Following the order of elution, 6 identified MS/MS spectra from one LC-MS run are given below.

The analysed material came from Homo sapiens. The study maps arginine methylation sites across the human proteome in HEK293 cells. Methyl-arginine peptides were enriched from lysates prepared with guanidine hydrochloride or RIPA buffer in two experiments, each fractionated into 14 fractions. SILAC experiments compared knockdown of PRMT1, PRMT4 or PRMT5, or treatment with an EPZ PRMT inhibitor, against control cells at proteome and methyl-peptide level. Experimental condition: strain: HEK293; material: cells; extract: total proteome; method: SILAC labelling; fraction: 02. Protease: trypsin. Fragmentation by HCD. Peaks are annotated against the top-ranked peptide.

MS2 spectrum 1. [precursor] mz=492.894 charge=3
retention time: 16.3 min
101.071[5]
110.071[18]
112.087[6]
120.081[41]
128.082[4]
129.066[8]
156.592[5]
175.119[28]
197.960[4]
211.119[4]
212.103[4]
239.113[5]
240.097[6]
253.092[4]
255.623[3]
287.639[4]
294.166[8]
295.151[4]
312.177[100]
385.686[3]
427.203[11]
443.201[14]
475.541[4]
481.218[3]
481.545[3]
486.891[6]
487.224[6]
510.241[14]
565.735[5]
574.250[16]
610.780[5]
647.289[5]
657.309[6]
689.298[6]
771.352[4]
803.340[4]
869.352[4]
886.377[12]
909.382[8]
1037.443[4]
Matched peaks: y1 (175.12), y2 (312.18), y2++ (156.59), y3 (427.20), y4++ (287.64), y5 (689.30), y6 (803.34), y9++ (610.78), y2-H2O (294.17), y2-NH3 (295.15), b2-H2O (239.11), b2-NH3 (240.10), b4-NH3 (510.24), b4-NH3++ (255.62), b5-NH3 (657.31), b6-NH3 (771.35), b6-H2O++ (385.69), b7-NH3 (886.38), b7-H2O++ (443.20), b9-H2O++ (574.25), a1 (101.07), precursor-H2O+++ (486.89), internal-DH (253.09), immonium H (110.07), immonium R-NH3 (112.09), immonium F (120.08), precursor-H2O+++ isotope (487.22)
Putative peptide: QQNRFNDFDHR, very strong, 99%
PTMs: none
Cleavages seen: 7 of 10
Source protein: SAFB-like transcription modulator (SLTM, Q9NWH9)
Location: 764-774
Measured neutral mass: 1475.660 Da
Residues whose order the peaks leave open: N3-F5

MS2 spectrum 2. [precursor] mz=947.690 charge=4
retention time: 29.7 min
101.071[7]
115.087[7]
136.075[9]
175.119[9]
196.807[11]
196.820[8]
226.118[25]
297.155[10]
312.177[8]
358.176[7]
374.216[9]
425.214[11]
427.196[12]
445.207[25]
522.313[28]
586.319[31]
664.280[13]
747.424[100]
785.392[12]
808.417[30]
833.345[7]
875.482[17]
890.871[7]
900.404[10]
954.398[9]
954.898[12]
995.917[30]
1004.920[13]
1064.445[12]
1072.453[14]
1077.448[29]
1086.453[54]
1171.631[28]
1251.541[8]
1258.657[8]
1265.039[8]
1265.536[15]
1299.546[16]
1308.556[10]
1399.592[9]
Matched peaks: y1 (175.12), y2 (312.18), y4 (522.31), y6 (747.42), y6++ (374.22), y7 (875.48), y10 (1171.63), y10++ (586.32), y11 (1258.66), y14++ (808.42), b8 (900.40), b13 (1399.59), b15++ (833.35), b17++ (954.40), b18++ (1004.92), b19++ (1086.45), b22++ (1265.04), b23++ (1308.56), b18-H2O++ (995.92), b19-H2O++ (1077.45), b23-H2O++ (1299.55), internal-PQ (226.12), internal-PQA (297.16), internal-YPP (358.18), internal-PQAQ (425.21), internal-PPYS (445.21), immonium Q (101.07), immonium Y (136.08), b17++ isotope (954.90), b22++ isotope (1265.54)
Putative peptide: SSEPVREDSSGMHHENQTYPPYSPQAQPQPIHR with an M+1 precursor, strong, 90%
PTMs: none
Cleavages seen: 13 of 32
Source protein: Tight junction protein 1 (TJP1, Q07157)
Location: 877-909
Measured neutral mass: 3786.731 Da (M+1 peak)
Residues whose order the peaks leave open: S1-D8, S9-H13, H14-E15, N16-Q17, P20-Y22, P24-A26, P28-Q29, P30-I31

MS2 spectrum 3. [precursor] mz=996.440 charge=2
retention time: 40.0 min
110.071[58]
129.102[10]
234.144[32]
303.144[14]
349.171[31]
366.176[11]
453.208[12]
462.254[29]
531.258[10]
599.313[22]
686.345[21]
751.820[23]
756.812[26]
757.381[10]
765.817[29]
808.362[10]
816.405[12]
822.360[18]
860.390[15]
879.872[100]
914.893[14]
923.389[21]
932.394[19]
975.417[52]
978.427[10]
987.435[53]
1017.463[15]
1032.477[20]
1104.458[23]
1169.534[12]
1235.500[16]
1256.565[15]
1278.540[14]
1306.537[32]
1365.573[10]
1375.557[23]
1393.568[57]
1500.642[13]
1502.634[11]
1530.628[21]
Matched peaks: y2 (234.14), y3 (349.17), y4 (462.25), y5 (599.31), y6 (686.35), y7 (757.38), y9 (1017.46), b6 (860.39), b7 (975.42), b8 (1104.46), b9 (1235.50), b10 (1306.54), b11 (1393.57), b12 (1530.63), b12++ (765.82), b13++ (822.36), b14++ (879.87), b15++ (923.39), y1-H2O (129.10), b2-NH3 (303.14), b11-H2O (1375.56), b12-H2O++ (756.81), a10 (1278.54), a11 (1365.57), a12 (1502.63), precursor-H2O++ (987.44), internal-HLD (366.18), internal-SHLD (453.21), immonium H (110.07)
Putative peptide: YRTFYEDEMASHLDSK, very strong, 99%
PTMs: none
Cleavages seen: 10 of 15
Source protein: A-kinase anchor protein 8-like (AKAP8L, Q9ULX6)
Location: 396-411
Measured neutral mass: 1990.865 Da
Residues whose order the peaks leave open: Y1-E6

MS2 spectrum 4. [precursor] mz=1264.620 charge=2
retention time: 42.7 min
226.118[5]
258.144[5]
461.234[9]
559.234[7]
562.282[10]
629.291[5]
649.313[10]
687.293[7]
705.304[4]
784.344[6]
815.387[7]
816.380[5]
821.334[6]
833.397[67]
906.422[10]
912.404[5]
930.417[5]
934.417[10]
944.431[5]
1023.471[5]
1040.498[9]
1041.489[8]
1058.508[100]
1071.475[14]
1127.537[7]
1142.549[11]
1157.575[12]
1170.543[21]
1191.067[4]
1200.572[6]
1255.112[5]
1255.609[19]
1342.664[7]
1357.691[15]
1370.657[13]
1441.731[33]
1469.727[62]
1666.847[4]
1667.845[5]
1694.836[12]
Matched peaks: y4 (461.23), y5 (562.28), y6 (649.31), y8 (833.40), y10 (1058.51), y11 (1157.58), y13 (1357.69), b6 (821.33), b7 (934.42), b8 (1071.48), b9 (1170.54), b11 (1370.66), b12 (1469.73), b14 (1694.84), b21++ (1191.07), y2-NH3 (258.14), y8-H2O (815.39), y9-NH3 (944.43), y10-H2O (1040.50), y10-NH3 (1041.49), a7 (906.42), a9 (1142.55), a11 (1342.66), a12 (1441.73), a14 (1666.85), precursor-H2O++ (1255.11), precursor-NH3++ (1255.61), internal-PQ (226.12), internal-PSSTGE (559.23), a14 isotope (1667.85)
Putative peptide: RENFC[Carbamidomethyl]NIHVSLVPQPSSTGEQK with an M+1 precursor, strong, 90%
PTMs: carbamidomethylation on C5
Cleavages seen: 11 of 21
Source protein: CTP synthase 1 (CTPS1, P17812)
Location: 172-193
Measured neutral mass: 2527.225 Da (M+1 peak)
Residues whose order the peaks leave open: R1-N6, S10-L11, P13-Q14, P15-S16, G19-Q21

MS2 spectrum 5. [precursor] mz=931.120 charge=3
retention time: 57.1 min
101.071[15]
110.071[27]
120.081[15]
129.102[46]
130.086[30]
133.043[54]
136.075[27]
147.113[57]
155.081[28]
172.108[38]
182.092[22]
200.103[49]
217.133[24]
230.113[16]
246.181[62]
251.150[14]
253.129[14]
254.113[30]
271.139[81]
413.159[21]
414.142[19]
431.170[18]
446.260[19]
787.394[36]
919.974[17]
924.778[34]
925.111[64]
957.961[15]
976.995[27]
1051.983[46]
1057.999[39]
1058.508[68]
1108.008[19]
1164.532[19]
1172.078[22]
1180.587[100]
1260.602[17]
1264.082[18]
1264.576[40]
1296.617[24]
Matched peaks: y1 (147.11), y2 (246.18), y4 (446.26), y16++ (919.97), y17++ (977.00), y20++ (1180.59), y21++ (1260.60), b2 (200.10), b3 (271.14), b4 (431.17), y1-H2O (129.10), y1-NH3 (130.09), y20-NH3++ (1172.08), b2-H2O (182.09), b3-H2O (253.13), b3-NH3 (254.11), b4-H2O (413.16), b4-NH3 (414.14), b20-NH3++ (1164.53), b22-H2O++ (1264.08), b22-NH3++ (1264.58), a1 (101.07), a2 (172.11), precursor-H2O+++ (924.78), precursor-NH3+++ (925.11), immonium H (110.07), immonium F (120.08), immonium C(cam) (133.04), immonium Y (136.08)
Putative peptide: QAAC[Carbamidomethyl]PFYNHEQMGLLRDEALAEVK with an M+1 precursor, strong, 90%
PTMs: carbamidomethylation on C4
Cleavages seen: 8 of 23
Measured neutral mass: 2790.338 Da (M+1 peak)
Residues whose order the peaks leave open: Q1-A2, P5-Y7, H9-L20, A21-E22

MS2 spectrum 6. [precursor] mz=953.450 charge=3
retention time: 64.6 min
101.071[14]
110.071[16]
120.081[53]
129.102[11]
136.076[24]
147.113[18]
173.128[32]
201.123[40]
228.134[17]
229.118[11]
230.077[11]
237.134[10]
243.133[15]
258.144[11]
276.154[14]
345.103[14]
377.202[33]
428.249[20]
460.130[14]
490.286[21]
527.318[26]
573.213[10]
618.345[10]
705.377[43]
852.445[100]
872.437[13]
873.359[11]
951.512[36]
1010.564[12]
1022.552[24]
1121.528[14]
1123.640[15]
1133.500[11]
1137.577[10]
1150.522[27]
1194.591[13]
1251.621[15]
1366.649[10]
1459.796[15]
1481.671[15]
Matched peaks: y1 (147.11), y2 (276.15), y3 (377.20), y4 (490.29), y5 (618.35), y6 (705.38), y7 (852.45), y8 (951.51), y9 (1022.55), y10 (1137.58), y11 (1194.59), y12 (1251.62), y13 (1366.65), y14 (1481.67), b2 (201.12), b4 (428.25), b5 (527.32), b8 (872.44), b10 (1150.52), y1-H2O (129.10), y2-H2O (258.14), y4-NH3++ (237.13), b10-NH3 (1133.50), a2 (173.13), internal-LN (228.13), internal-DL (229.12), internal-DGG (230.08), internal-DDGG (345.10), immonium Q (101.07), immonium F (120.08), immonium Y (136.08)
Putative peptide: TVLNVTDEYDLLDDGGDAVFSQLTEK with an M+1 precursor, strong, 90%
PTMs: none
Cleavages seen: 19 of 25
Source protein: 3'-5' RNA helicase YTHDC2 (YTHDC2, Q9H6S0)
Location: 431-456
Measured neutral mass: 2857.328 Da (M+1 peak)
Residues whose order the peaks leave open: T1-V2, L3-N4, T6-E8, Y9-D10